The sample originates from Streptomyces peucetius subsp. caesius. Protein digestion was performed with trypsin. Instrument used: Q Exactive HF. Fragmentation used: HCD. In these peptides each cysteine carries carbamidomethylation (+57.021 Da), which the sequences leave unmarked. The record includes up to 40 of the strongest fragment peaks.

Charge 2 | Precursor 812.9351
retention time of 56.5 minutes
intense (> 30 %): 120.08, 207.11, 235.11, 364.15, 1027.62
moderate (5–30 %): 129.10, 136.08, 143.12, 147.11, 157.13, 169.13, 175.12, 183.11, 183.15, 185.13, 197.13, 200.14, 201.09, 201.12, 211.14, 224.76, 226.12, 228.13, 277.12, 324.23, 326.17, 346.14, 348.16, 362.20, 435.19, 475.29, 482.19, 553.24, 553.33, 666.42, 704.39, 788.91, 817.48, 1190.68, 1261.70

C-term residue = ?
Lysine, i.e. K.

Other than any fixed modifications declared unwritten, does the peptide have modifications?
No, nothing to report.

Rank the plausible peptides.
{"SFEAYPIITQISGAK": "99%"}

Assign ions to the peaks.
immonium F	120.08
y1-18	129.10
immonium Y	136.08
y1	147.11
int PI-28	183.15
y2-18	200.14
int EA	201.09
y2-17	201.12
a2	207.11
int PI	211.14
b2	235.11
int FE	277.12
int PII	324.23
b3-18	346.14
int FEA	348.16
y4	362.20
b3	364.15
b4	435.19
y5	475.29
int PIITQ	553.33
int PIITQI	666.42
y7	704.39
y8	817.48
y10	1027.62
y11	1190.68